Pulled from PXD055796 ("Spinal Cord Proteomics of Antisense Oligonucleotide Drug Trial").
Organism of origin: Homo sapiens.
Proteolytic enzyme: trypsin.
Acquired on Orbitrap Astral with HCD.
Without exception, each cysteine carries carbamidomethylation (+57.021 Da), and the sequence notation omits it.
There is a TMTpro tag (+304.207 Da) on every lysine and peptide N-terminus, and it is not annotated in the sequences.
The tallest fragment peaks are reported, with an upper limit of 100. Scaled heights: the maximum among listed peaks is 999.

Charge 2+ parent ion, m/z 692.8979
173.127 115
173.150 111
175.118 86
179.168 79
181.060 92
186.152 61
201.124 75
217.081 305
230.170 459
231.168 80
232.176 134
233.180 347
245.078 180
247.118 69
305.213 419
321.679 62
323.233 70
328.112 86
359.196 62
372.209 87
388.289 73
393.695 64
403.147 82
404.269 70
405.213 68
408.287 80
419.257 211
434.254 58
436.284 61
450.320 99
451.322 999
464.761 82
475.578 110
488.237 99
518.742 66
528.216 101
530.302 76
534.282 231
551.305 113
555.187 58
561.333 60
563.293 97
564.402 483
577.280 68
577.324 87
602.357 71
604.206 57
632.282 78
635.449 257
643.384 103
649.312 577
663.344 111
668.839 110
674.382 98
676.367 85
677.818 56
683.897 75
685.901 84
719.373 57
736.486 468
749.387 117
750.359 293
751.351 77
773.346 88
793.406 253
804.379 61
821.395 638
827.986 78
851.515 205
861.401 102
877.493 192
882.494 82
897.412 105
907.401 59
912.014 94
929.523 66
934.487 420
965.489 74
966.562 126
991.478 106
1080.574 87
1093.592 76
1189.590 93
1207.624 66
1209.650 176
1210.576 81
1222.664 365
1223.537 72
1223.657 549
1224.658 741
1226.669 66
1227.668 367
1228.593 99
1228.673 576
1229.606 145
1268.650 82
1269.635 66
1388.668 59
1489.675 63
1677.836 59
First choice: NDDTALK
Est. probability: 0.99
Runners-up: none in contention
Monoisotopic mass: 1383.7855 Da; Error: -3.1 ppm; Share of listed intensity explained: 37%; Cleavages seen: 6 of 6; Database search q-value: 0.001; Source protein: UV excision repair protein RAD23 homolog B (RAD23B, P54727); Protein positions: 54-60
Peaks accounted for:
451.322,y1
821.395,b5
649.312,b3
564.402,y2
736.486,y4
934.487,b6
305.213,cleaved tag
750.359,b4
635.449,y3
793.406,a5
534.282,b2
419.257,b1
851.515,y5
966.562,y6
403.147,internal DDTA
632.282,b3-NH3
683.897,prec-H2O++
804.379,b5-NH3